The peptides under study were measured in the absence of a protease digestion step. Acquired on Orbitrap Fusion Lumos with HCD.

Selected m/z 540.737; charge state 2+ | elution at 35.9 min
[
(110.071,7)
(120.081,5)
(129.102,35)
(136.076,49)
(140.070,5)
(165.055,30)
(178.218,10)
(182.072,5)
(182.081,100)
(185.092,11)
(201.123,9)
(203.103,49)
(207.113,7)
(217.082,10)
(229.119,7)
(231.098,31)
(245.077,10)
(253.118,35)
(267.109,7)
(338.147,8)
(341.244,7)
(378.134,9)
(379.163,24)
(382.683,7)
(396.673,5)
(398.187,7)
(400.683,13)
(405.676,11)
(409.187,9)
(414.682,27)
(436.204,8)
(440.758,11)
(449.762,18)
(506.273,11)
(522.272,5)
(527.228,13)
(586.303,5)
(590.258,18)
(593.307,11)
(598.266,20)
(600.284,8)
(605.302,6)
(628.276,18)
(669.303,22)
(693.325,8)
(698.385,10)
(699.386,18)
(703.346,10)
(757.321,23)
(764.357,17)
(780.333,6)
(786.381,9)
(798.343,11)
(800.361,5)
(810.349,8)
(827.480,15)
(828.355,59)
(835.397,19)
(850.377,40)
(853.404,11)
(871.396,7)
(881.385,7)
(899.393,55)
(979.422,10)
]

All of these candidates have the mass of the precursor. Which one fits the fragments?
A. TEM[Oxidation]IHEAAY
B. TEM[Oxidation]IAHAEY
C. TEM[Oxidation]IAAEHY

TEM[Oxidation]IHEAAY, labeled A. Matched fragment ions of the b and y series: 14 for A, 8 for B and 8 for C.

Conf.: high, 99%
Peak assignments: 182.081 y1 | 253.118 y2 | 590.258 y5 | 703.346 y6 | 850.377 y7 | 979.422 y8 | 231.098 b2 | 378.134 b3 | 628.276 b5 | 757.321 b6 | 379.163 b6(2+) | 828.355 b7 | 414.682 b7(2+) | 899.393 b8 | 786.381 y7-64 | 693.325 b6-64 | 764.357 b7-64 | 810.349 b7-18 | 405.676 b7-18(2+) | 835.397 b8-64 | 881.385 b8-18 | 203.103 a2 | 600.284 a5 | 800.361 a7 | 871.396 a8 | 267.109 int HE | 338.147 int HEA | 398.187 int M[Oxidation]IH | 527.228 int EM[Oxidation]IH | 110.071 imm H | 136.076 imm Y